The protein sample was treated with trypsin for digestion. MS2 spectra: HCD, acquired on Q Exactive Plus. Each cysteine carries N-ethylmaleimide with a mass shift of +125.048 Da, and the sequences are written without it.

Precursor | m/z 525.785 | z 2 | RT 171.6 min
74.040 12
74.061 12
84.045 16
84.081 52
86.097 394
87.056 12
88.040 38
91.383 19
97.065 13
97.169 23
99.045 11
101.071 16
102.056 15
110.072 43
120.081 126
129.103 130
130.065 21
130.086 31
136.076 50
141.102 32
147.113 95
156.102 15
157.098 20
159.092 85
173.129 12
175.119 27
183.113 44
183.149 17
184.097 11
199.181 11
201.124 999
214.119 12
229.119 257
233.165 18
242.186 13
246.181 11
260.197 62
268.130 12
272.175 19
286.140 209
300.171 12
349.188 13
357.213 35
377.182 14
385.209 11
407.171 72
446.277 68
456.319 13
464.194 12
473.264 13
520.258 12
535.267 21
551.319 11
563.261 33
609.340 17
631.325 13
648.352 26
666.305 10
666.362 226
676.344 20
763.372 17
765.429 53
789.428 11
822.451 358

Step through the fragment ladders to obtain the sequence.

The precursor at m/z 525.785 with charge 2+ has a neutral mass of 1049.555 Da.

y ladder as read from the C-terminus, with water plus a proton (19.018) as the base:
y1 147.113: +128.095 = K
y2 260.197: +113.084 = L/I
y3 446.277: +186.080 = W
y4 609.340: +163.063 = Y
y5 666.362: +57.022 = G
y6 765.429: +99.067 = V
y7 822.451: +57.022 = G
Remainder from the last y ion to MH+: 228.11 = a mass that would fit D + L/I, or E + V, or M + P

b ions in order from the N-terminus, measured from a proton (1.007):
b2 229.119: +228.112 = a mass that would fit D + L/I, or E + V, or M + P
b3 286.140: +57.021 = G
b4 385.209: +99.069 = V

Putting the steps together: (228.112 Da)GVGYWLK. This is not a full sequence. Leu and Ile weigh the same, so both are written L.

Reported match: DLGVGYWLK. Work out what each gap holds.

DL weighs 228.111, for the gap of 228.112.
Peptide mass: 1049.555 Da (calculated).

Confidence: very strong
Fragment assignments: 84.081: Imm-K-NH3, 86.097: Imm-L/I, 88.040: a1, 129.103: y1-H2O, 130.086: y1-NH3, 136.076: Imm-Y, 147.113: y1, 157.098: internal-GV, 159.092: Imm-W, 201.124: a2, 214.119: internal-GVG, 229.119: b2, 242.186: y2-H2O, 260.197: y2, 268.130: b3-H2O, 272.175: internal-WL-CO, 286.140: b3, 300.171: internal-WL, 357.213: a4, 377.182: internal-GVGY, 385.209: b4, 407.171: internal-GYW, 446.277: y3, 520.258: internal-GYWL, 609.340: y4, 666.362: y5, 765.429: y6, 822.451: y7